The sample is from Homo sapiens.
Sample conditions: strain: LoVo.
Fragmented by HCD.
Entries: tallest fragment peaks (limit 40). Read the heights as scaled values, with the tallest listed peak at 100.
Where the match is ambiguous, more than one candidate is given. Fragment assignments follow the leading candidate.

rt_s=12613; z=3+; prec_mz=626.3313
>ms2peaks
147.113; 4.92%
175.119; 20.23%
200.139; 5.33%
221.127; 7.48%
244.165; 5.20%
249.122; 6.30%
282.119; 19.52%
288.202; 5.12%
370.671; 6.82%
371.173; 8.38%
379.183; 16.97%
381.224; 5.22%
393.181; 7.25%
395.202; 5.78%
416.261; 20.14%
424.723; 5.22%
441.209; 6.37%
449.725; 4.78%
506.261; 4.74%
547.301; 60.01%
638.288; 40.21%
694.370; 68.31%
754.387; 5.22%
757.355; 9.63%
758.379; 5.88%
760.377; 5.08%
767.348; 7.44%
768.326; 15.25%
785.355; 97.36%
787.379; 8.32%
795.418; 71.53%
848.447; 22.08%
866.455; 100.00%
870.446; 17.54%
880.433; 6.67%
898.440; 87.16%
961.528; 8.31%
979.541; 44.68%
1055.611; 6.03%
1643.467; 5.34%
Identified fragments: y1 (175.119), y2 (288.202), y3 (416.261), y4 (547.301), y5 (694.370), y6 (795.418), y7 (866.455), y8 (979.541), b3 (282.119), b4 (395.202), b6 (638.288), b7 (785.355), b7^2 (393.181), b8 (898.440), b8^2 (449.725), b9^2 (506.261), y7-H2O (848.447), y7-H2O^2 (424.723), y8-H2O (961.528), b7-H2O (767.348), b7-NH3 (768.326), b8-H2O (880.433), b8-NH3^2 (441.209), a8 (870.446), int. TF-CO (221.127), int. TF (249.122)
Proposed sequence: SGHIDQFLIATFMQLR (confidence 99%)
Calculated mass: 1875.9665 Da | Backbone bonds with an ion: 12 of 15 | Source protein: Cytoskeleton-associated protein 5 (CKAP5, Q14008) | Species: Homo sapiens | Measured neutral mass: 1875.972 Da | Order taken from the database: S1-H3, D5-Q6